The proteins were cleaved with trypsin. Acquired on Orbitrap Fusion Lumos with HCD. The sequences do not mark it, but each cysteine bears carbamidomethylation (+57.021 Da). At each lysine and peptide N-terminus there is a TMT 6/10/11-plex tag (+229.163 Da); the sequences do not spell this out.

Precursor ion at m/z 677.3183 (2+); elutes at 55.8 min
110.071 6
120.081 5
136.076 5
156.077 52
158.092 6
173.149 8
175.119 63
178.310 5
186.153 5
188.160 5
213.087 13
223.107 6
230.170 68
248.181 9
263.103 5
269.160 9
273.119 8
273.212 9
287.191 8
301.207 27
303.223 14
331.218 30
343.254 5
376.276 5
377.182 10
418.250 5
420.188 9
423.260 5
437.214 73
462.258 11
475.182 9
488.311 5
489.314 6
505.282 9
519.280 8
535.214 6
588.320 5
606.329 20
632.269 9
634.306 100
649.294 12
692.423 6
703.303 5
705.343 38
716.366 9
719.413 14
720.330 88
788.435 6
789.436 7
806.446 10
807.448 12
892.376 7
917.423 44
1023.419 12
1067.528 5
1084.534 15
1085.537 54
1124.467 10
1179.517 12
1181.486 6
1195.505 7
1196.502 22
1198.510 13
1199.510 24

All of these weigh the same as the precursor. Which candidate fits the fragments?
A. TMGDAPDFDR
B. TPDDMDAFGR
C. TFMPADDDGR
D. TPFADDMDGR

Best fit: A
b and y ions matched in the spectrum: 13 for A, 4 for B, 4 for C and 4 for D.

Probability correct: 0.99
Peak labels: Imm-F at 120.081; y1-NH3 at 158.092; y1 at 175.119; int(PD) at 213.087; cleaved tag at 230.170; int(DF) at 263.103; y2-NH3 at 273.119; a1 at 303.223; b1 at 331.218; y3-NH3 at 420.188; y3 at 437.214; b2 at 462.258; int(PDFD) at 475.182; b3 at 519.280; y4-NH3 at 535.214; y5-NH3 at 632.269; b4 at 634.306; y5 at 649.294; y6-NH3 at 703.303; b5 at 705.343; y6 at 720.330; y8 at 892.376; b7 at 917.423; y9 at 1023.419; b9 at 1179.517